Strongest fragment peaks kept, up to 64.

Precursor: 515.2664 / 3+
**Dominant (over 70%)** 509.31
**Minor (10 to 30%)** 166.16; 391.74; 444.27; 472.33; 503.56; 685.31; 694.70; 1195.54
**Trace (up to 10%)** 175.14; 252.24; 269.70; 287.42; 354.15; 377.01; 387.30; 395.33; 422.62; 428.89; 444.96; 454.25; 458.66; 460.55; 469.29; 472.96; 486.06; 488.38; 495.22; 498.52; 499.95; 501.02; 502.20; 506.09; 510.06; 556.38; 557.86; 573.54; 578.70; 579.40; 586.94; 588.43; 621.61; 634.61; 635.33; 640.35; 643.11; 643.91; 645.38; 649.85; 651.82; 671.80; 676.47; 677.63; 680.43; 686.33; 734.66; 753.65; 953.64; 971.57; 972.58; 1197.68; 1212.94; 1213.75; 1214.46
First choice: QLEREN(+0.98)AELERR
Confidence: 65%
Competing matches: Q(+0.98)LERENAELERR (20%); something else (15%)
Positional isomers that this scan does not fully resolve.
Protein: Keratin 36 (KRT36, A0A8C0NWR6) | Protein positions: 113-124 | Observed mass: 1542.777 Da
Explained peaks (first sequence):
m/z 175.14: y1
m/z 166.16: y2^2
m/z 573.54: y4
m/z 287.42: y4^2
m/z 387.30: y6^2
m/z 444.96: y7^2
m/z 651.82: y10^2
m/z 971.57: b8
m/z 1213.75: b10
m/z 354.15: b3-NH3
m/z 1195.54: b10-H2O
m/z 676.47: b11-H2O^2
m/z 685.31: b11^2 or y5-NH3

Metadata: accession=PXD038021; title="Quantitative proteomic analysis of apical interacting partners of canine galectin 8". Source species: Canis lupus familiaris. For digestion, trypsin was used. Recorded with CID fragmentation (instrument: LTQ Orbitrap Elite). The fragment scans are low resolution (about ±0.5 m/z).